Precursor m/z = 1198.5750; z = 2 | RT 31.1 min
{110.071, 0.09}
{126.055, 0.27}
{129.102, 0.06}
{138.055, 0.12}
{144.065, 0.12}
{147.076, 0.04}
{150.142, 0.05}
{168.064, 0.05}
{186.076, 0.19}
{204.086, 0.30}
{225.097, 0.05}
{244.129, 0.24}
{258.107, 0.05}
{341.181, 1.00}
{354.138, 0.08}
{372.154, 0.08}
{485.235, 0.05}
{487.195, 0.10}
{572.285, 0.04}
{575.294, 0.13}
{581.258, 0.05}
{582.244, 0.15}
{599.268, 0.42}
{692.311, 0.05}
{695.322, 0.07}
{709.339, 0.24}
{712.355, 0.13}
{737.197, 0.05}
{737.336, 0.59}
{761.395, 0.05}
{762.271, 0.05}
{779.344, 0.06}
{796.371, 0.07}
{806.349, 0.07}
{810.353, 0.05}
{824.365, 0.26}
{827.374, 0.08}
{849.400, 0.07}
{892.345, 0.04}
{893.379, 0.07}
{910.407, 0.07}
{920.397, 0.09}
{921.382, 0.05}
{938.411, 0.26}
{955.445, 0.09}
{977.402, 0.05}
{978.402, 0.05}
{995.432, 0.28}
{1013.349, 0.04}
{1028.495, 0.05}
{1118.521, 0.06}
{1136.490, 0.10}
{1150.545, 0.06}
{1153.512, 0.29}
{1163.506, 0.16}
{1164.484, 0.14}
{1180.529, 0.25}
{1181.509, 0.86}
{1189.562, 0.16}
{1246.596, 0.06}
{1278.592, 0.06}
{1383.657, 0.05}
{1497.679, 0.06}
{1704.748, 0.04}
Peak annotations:
- 110.071: imm. H
- 147.076: y1
- 244.129: y2
- 258.107: b2
- 341.181: y3
- 354.138: b3-H2O
- 372.154: b3
- 485.235: b4
- 575.294: y5
- 761.395: y7
- 849.400: y15 2+
- 1028.495: b18 2+
- 1118.521: y10
- 1150.545: b10
- 1189.562: parent-H2O 2+
- 1246.596: y11
- 1278.592: b11
- 1383.657: y12
- 1497.679: y13
- 1704.748: b15-H2O
Call: EQNIVDSINHQYGHSVPHPPQ
Probability: 99%
Modifications: none
Matched intensity: 27%
Bond coverage: 13 of 20
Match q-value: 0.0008
Source protein: PDZ and LIM domain protein 3 isoform X1 (LOC103517780, A0A1S3DG36)
Position in protein: 255-275
Neutral mass: 2395.135 Da
Stretches of unproven order: E1-Q2, V5-D6, S7-I8, Y12-H14, S15-V16, P17-H18

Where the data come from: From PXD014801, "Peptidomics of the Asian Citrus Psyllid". The sample was prepared from Diaphorina citri. Proteolytic digestion was not part of the sample preparation. For these measurements the instrument was Orbitrap Fusion Lumos.